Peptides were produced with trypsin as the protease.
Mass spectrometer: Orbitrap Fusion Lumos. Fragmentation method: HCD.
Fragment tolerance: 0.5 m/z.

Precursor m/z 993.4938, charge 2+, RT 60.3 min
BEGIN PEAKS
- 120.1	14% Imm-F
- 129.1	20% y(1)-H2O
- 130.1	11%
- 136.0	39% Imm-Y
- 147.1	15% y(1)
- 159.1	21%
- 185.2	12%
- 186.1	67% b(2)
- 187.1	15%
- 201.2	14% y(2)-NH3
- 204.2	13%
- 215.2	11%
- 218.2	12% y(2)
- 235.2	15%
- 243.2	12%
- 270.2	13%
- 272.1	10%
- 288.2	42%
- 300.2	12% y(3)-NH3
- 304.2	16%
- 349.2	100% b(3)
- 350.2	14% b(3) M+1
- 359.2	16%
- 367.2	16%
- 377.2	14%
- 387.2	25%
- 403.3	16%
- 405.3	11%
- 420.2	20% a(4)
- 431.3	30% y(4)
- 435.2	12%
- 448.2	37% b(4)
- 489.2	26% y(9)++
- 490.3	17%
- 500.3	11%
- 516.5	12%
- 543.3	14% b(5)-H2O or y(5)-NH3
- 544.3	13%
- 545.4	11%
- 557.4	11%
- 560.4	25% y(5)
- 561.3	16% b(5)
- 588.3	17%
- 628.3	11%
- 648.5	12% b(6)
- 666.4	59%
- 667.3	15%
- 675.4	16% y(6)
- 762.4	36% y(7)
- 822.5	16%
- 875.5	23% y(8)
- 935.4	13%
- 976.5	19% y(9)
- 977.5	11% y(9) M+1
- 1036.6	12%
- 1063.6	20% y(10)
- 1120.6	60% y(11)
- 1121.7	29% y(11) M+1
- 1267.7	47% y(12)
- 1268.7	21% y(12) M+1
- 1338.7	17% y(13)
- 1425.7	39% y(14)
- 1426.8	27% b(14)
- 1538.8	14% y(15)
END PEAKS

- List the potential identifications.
    ANYVISAFGSTLSDENVAK (99%)

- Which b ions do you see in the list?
  b2, b3, b4, b5, b6 and b14.

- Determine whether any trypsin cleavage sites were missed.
  Zero missed sites.